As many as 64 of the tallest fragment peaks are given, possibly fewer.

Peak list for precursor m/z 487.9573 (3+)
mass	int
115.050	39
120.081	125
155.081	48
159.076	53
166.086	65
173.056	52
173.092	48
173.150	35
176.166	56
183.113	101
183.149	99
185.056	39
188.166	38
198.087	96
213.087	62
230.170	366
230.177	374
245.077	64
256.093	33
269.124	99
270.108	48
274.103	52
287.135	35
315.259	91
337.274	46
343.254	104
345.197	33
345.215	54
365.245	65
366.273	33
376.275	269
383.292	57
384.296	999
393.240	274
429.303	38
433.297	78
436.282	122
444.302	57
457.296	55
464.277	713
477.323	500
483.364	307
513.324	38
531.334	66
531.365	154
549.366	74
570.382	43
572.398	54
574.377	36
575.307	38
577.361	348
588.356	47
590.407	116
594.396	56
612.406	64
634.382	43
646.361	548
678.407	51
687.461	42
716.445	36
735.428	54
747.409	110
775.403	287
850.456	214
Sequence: (tmt)-ITSDEPLTK(tmt)
Probability: 99%
Modifications: a TMT 6/10/11-plex tag on the N-terminus and a TMT 6/10/11-plex tag on K9 | Formula: C59[13C]8H114N12[15N]2O21 | Calculated monoisotopic mass: 1460.8492 Da | Precursor mass error: +0.6 ppm | Matched intensity: 31% | Backbone bonds with an ion: 8 of 8 | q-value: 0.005
What each peak is: {"y1": 376.28, "y2": 477.32, "y3": 590.41, "y4": 687.46, "b1": 343.25, "b2": 444.30, "b3": 531.33, "b4": 646.36, "b5": 775.40, "y3-H2O": 572.40, "b3-H2O": 513.32, "a1": 315.26, "a5": 747.41, "cleaved tag": 230.17}

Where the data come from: Sample organism: Homo sapiens. The sample: run type: fraction series; material: cells; fraction: 3. The protease used was trypsin. For these measurements the instrument was Q Exactive HF and fragmentation was done by HCD.